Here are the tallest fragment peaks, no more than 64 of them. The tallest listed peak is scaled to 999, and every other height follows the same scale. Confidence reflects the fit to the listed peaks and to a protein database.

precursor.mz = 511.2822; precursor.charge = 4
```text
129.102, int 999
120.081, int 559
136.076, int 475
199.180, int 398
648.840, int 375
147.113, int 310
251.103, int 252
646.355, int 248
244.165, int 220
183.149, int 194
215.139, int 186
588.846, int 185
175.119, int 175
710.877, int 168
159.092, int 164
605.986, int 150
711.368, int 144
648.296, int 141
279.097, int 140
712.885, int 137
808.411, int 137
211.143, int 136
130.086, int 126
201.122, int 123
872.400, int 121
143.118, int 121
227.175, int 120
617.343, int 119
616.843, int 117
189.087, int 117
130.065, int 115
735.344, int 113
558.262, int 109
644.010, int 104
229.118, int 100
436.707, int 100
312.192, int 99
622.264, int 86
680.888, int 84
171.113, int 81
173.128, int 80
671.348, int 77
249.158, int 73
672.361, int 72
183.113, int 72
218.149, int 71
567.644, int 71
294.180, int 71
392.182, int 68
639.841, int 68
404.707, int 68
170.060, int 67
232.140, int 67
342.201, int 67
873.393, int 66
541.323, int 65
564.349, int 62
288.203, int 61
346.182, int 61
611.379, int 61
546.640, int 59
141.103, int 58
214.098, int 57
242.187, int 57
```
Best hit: LLDYIKPTLIHIM[Oxidation]ENGR
Conf.: 0.99
PTMs: oxidation on M13
Formula: C92H152N24O26S
Theoretical neutral mass: 2041.1030 Da
Error: -1.6 ppm
Share of listed intensity explained: 37%
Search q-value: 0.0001
Observed mass: 2041.100 Da
Assignments: y1 = 175.12 | y2 = 232.14 | y3 = 346.18 | y5 = 622.26 | y6 = 735.34 | y7 = 872.40 | y7²⁺ = 436.71 | y11²⁺ = 648.84 | y12²⁺ = 712.89 | y14³⁺ = 567.64 | y15³⁺ = 605.99 | b2 = 227.18 | b3 = 342.20 | y5-CH4SO = 558.26 | y6-CH4SO = 671.35 | y7-CH4SO = 808.41 | y7-CH4SO²⁺ = 404.71 | y11-CH4SO²⁺ = 616.84 | y11-H2O²⁺ = 639.84 | y12-CH4SO²⁺ = 680.89 | a2 = 199.18 | int PTL-H2O = 294.18 | int PTL = 312.19 | int LDY = 392.18 | imm Y = 136.08 | y11-CH4SO²⁺+i = 617.34

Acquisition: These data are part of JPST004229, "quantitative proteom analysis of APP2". Sample: Arabidopsis thaliana. The sample was digested using trypsin. Spectra from Orbitrap Exploris 480, fragmentation method HCD.